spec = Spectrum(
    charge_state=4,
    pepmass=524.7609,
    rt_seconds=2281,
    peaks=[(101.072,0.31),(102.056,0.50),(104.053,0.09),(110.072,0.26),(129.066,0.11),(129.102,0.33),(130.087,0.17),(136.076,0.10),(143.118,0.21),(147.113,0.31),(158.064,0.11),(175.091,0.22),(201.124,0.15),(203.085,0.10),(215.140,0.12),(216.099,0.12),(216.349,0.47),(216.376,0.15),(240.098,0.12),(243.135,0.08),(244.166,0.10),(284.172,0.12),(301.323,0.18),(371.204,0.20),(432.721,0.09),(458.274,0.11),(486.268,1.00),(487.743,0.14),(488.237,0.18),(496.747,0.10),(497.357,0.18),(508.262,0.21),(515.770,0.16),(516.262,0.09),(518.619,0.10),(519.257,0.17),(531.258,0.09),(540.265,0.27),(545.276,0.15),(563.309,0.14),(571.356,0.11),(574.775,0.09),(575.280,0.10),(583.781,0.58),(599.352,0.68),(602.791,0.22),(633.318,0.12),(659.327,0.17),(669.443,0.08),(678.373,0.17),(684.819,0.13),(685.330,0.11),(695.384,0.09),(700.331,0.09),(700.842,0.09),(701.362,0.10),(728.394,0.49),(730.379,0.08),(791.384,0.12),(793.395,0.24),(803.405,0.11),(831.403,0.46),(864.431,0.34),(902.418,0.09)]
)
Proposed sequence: RVTELECVSSQAN(deam)AVHSHK
Match probability: 99%
PTMs: deamidation on N13 | Chemical formula: C86H142N28O31S | Theoretical neutral mass: 2095.0117 Da | Precursor error: +1.4 ppm | Species: Mus musculus | Precursor neutral mass: 2095.014 Da
What each peak is: 486.268 [b4], 599.352 [b5], 583.781 [y11++], 102.056 [immonium E], 728.394 [b6], 831.403 [b7], 864.431 [y8], 129.102 [y1-H2O], 147.113 [y1], 101.072 [immonium Q], 540.265 [y10++], 110.072 [immonium H], 793.395 [y7], 175.091 [internal-CV-CO], 508.262 [y4], 371.204 [y3], 488.237 [y9-NH3++], 130.087 [y1-NH3], 678.373 [y6], 201.124 [internal-VT], 487.743 [y9-H2O++], 684.819 [y13++], 633.318 [y12++], 215.140 [internal-EL-CO], 216.099 [internal-SQ], 284.172 [y2], 803.405 [a7], 571.356 [a5], 458.274 [a4], 575.280 [y11-H2O++ 13C], 496.747 [y9++], 203.085 [internal-CV], 432.721 [y8++], 574.775 [y11-H2O++], 531.258 [y10-H2O++], 243.135 [internal-EL]

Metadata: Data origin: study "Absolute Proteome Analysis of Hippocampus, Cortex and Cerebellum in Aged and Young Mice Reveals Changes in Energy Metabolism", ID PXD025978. Species: Mus musculus. Sample details: strain: C57BL/10J; extract: SDS lysate, MED FASP LysC and trypsin digest. Digestion of the proteins employed trypsin. Instrument: Q Exactive HF, HCD.